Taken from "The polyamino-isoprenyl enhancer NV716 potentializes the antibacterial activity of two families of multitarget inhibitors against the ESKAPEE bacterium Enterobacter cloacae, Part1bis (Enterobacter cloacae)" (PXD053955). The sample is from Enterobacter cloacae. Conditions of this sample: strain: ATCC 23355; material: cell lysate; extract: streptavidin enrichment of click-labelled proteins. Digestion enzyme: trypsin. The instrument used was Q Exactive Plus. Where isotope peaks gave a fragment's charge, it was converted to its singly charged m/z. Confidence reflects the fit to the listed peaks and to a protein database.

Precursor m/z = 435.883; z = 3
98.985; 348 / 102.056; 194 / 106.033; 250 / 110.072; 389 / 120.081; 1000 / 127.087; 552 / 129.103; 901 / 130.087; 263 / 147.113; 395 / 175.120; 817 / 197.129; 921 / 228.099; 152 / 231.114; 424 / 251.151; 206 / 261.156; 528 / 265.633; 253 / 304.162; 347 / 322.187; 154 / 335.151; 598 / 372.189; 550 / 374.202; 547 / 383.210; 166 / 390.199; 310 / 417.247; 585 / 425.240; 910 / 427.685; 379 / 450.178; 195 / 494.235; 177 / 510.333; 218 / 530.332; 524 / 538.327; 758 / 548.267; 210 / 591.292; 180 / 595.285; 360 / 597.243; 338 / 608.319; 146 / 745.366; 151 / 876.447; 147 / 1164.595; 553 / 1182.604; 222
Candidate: [Carbamidomethyl]-IMIDLDGTENK (very weak, 15%) / IMID[Carbamidomethyl]LDGTENK (very weak, 10%) / IMIDLD[Carbamidomethyl]GTENK (very weak, 10%) / other (moderate, 65%)
Same sequence; the site is what is uncertain.
Fragment ions under the best match: 129.103 y1-H2O, 372.189 y3-H2O, 261.156 y2, 147.113 y1, 390.199 y3, 130.087 y1-NH3, 265.633 y5-H2O²⁺, 548.267 y5, 102.056 Imm-E, 494.235 y9-NH3²⁺